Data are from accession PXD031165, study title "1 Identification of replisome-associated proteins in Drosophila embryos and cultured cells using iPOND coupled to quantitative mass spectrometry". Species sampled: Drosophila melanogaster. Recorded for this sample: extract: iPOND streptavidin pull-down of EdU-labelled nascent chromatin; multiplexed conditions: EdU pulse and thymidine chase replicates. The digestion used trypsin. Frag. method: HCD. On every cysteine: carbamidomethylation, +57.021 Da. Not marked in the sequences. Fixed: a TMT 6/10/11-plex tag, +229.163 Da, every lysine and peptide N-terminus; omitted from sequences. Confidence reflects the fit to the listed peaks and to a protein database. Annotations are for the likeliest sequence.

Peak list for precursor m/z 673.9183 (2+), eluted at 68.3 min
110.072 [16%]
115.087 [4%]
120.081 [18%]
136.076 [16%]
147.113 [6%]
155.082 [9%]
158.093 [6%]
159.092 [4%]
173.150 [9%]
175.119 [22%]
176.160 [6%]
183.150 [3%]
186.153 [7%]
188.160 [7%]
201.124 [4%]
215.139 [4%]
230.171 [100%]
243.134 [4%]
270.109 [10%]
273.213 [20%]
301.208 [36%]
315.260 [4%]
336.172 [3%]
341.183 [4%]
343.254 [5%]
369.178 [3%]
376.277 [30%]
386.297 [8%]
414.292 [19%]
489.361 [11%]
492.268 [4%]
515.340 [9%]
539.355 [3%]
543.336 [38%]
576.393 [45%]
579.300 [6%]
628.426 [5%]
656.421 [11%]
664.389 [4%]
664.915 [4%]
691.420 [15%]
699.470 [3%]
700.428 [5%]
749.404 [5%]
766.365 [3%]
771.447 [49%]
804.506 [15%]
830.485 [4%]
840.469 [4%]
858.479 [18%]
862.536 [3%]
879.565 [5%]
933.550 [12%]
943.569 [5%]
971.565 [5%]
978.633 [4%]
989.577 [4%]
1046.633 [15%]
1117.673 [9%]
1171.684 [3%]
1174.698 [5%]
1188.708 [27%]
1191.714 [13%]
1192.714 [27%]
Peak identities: [(376.277, "y1 +K"), (489.361, "y2 +L"), (576.393, "y3 +S"), (691.420, "y4 +D"), (804.506, "y5 +L"), (933.550, "y6 +E"), (1046.633, "y7 +L"), (301.208, "b1 +A"), (414.292, "b2 +L"), (543.336, "b3 +E"), (656.421, "b4 +L"), (771.447, "b5 +D"), (858.479, "b6 +S"), (971.565, "b7 +L"), (840.469, "b6-H2O"), (273.213, "a1"), (386.297, "a2"), (515.340, "a3"), (628.426, "a4"), (830.485, "a6"), (943.569, "a7"), (664.915, "parent-H2O^2"), (201.124, "internal-SL"), (215.139, "internal-LE-CO"), (243.134, "internal-LE"), (230.171, "whole tag")]
Suggested sequence: ALELDSLK
Assignment confidence: near certain, 99%
Also possible: none found
Modifications: only the fixed ones
Chemical formula: C55[13C]8H109N11[15N]2O18
Precursor mass error: -0.2 ppm
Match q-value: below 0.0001
Neutral mass: 1345.822 Da
Residues whose order the peaks leave open: none